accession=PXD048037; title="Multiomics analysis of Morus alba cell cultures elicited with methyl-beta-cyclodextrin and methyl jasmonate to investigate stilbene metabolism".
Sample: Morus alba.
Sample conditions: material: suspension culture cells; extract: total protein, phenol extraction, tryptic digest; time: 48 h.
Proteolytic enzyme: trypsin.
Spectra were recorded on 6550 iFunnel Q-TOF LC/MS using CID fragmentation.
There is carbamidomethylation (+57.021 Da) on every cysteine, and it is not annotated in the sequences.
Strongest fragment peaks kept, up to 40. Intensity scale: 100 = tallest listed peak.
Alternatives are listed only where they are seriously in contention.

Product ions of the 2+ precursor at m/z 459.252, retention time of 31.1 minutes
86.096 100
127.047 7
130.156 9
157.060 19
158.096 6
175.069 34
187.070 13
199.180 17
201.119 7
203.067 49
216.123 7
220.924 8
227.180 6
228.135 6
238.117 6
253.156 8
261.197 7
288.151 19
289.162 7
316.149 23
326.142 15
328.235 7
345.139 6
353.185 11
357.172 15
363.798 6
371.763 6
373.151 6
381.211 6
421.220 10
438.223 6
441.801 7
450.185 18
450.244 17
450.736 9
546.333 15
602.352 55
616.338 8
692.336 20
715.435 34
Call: SDIGGEVLK, probability 80%
Neutral mass: 916.489 Da
Peak labels:
86.096 100 imm. L/I
127.047 7 ?
130.156 9 ?
157.060 19 ?
158.096 6 ?
175.069 34 a2
187.070 13 int(GE)
199.180 17 ?
201.119 7 ?
203.067 49 b2
216.123 7 ?
220.924 8 ?
227.180 6 ?
228.135 6 int(IGG)
238.117 6 ?
253.156 8 ?
261.197 7 ?
288.151 19 a3
289.162 7 ?
316.149 23 b3
326.142 15 ?
328.235 7 ?
345.139 6 ?
353.185 11 ?
357.172 15 ?
363.798 6 ?
371.763 6 ?
373.151 6 ?
381.211 6 ?
421.220 10 ?
438.223 6 ?
441.801 7 ?
450.185 18 ?
450.244 17 parent-H2O++
450.736 9 parent-NH3++
546.333 15 ?
602.352 55 y6
616.338 8 ?
692.336 20 ?
715.435 34 y7